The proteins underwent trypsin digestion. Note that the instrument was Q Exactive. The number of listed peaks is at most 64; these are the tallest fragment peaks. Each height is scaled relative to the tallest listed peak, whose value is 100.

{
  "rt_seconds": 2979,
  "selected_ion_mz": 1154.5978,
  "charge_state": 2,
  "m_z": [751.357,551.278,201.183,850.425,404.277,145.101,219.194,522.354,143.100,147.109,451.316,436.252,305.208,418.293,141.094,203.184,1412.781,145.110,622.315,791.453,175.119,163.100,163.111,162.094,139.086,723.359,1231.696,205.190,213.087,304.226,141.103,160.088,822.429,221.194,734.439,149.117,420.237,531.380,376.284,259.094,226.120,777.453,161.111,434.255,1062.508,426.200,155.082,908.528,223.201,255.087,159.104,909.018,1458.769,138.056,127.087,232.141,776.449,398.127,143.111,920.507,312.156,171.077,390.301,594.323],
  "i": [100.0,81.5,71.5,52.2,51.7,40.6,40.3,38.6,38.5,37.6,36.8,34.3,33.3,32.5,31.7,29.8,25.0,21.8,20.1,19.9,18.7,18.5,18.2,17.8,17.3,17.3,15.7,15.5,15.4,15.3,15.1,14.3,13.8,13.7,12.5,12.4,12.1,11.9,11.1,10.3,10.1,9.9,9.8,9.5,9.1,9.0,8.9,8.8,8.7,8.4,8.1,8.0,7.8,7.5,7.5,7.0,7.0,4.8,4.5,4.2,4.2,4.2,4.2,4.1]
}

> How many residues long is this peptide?
Its length is 16 residues.

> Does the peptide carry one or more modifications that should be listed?
Yes, it is modified: an iTRAQ 8-plex tag on the N-terminus and an iTRAQ 8-plex tag on K16.

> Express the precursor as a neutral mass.
Evaluating 2 × (m/z − 1.00728) gives 2307.181 Da.

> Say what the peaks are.
451.316 y1 +K[+304.2054]
522.354 y2 +A
734.439 y4 +PD
791.453 y5 +G
1458.769 y11
436.252 b1 +[+304.2054]-M
551.278 b2 +D
622.315 b3 +A
751.357 b4 +E
850.425 b5 +V
1062.508 b7 +PD
594.323 a3
723.359 a4
822.429 a5
312.156 int(VPD)
426.200 int(PDVN)

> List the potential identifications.
[+304.2054]-MDAEVPDVNIEGPDAK[+304.2054] - near certain

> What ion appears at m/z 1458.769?
The ion y11 gives the peak at m/z 1458.769; it corresponds to the last 11 residues (PDVNIEGPDAK), charge 1+.